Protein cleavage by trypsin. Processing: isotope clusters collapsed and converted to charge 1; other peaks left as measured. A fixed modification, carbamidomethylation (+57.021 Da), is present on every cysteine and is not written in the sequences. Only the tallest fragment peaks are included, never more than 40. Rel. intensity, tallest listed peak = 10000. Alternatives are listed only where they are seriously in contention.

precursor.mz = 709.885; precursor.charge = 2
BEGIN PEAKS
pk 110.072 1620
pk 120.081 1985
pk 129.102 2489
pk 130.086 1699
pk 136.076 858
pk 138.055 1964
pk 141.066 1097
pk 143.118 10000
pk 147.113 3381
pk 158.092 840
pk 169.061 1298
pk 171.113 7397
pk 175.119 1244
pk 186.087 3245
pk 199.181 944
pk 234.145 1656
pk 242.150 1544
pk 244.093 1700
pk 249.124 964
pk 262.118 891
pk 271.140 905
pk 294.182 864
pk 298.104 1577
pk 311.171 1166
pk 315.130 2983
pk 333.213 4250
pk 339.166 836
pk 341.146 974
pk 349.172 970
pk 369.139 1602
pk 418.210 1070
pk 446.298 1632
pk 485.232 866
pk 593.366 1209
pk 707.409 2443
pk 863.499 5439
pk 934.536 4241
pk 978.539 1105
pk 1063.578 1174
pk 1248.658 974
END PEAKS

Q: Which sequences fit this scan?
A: AVANEAGVNFISVK
Confidence in the match: 99%
Other contenders: none

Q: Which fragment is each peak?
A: y1+ +K = 147.11, y3+ +SV = 333.21, y4+ +I = 446.30, y5+ +F = 593.37, y6+ +N = 707.41, y8+ +GV = 863.50, y9+ +A = 934.54, y10+ +E = 1063.58, y12+ +AN = 1248.66, b2+ +AV = 171.11, b3+ +A = 242.15, b5+ +NE = 485.23, y1-H2O+ = 129.10, y1-NH3+ = 130.09, b4-NH3+ = 339.17, a2+ = 143.12, int AN-CO = 158.09, int AN = 186.09, int NE = 244.09, int NF = 262.12, int GVN = 271.14, int ANE = 315.13, int GVNF = 418.21, imm F = 120.08

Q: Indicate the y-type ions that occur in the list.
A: y1, y3, y4, y5, y6, y8, y9, y10 and y12.

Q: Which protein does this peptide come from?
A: Nuclear valosin-containing protein-like (LOC118267430, A0A2H1WAY0, Spodoptera frugiperda), residues 626 to 639 (shared; other genes: 1).

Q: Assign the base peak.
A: m/z 143.118 is assigned as a2+, that is, the first 2 residues (AV), charge 1+, minus CO.